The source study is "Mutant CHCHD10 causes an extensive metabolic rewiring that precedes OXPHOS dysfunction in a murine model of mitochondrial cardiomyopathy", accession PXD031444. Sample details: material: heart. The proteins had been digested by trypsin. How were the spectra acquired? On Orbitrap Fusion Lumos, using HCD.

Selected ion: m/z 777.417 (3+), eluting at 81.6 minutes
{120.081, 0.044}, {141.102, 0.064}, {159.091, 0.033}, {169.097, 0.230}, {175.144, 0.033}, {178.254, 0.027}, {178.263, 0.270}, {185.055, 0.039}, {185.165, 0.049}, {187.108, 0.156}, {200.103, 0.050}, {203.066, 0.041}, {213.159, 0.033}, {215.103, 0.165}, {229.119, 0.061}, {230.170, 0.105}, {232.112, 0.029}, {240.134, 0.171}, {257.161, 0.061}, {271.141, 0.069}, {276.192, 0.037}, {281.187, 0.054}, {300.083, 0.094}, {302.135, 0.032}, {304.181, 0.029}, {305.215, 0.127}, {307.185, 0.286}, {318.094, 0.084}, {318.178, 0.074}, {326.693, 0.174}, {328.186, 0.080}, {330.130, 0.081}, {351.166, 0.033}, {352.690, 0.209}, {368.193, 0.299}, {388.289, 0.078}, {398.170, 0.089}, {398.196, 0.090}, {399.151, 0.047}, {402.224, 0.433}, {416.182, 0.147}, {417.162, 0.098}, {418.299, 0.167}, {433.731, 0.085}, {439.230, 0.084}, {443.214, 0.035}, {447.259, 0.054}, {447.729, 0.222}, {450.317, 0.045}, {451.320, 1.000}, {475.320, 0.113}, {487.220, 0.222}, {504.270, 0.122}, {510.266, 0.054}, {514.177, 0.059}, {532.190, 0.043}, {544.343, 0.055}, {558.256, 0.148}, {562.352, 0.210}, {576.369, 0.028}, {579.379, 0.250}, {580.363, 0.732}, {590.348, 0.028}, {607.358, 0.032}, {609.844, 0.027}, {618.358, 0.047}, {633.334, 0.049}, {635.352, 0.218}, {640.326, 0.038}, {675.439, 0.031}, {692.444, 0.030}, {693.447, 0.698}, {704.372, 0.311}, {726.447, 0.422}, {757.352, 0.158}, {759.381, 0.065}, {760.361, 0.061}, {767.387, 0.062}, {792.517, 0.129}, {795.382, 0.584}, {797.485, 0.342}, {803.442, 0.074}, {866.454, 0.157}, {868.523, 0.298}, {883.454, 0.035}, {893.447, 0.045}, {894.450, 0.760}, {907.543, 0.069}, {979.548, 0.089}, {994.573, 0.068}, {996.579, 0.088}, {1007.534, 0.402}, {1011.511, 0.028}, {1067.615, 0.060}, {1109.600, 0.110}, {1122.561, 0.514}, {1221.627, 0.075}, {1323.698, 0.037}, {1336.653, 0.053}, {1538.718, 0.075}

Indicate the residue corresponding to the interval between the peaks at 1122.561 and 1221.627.
The gap comes to 99.066. The residue that fits is valine (V), residue mass 99.068.

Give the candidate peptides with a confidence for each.
[TMTpro]-LGC[Carbamidomethyl]C[Carbamidomethyl]VIDVDSDVLEK[TMTpro]
Conf.: secure
Lower-ranked matches: nothing close

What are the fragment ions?
internal DS-H2O at 185.055, internal VI-CO at 185.165, internal DV-CO at 187.108, internal DS at 203.066, internal VI at 213.159, internal DV at 215.103, internal ID at 229.119, internal DSD-H2O at 300.083, internal VDS at 302.135, tag ion at 305.215, internal DSD at 318.094, internal VID at 328.186, internal DVD at 330.130, internal DVDS at 417.162, b1 at 418.299, internal IDVD at 443.214, y1 at 451.320, b2 at 475.320, y2-H2O at 562.352, y2 at 580.363, a3 at 607.358, b3 at 635.352, y3-H2O at 675.439, y3 at 693.447, a4 at 767.387, y4 at 792.517, b4 at 795.382, a5 at 866.454, b5 at 894.450, y5 at 907.543, y6 at 994.573, b6 at 1007.534, y7 at 1109.600, b7 at 1122.561, b8 at 1221.627, y9 at 1323.698, b9 at 1336.653, b11 at 1538.718

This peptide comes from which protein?
Threonine synthase-like 1 (Thnsl1, Q8BH55), residues 79 to 93.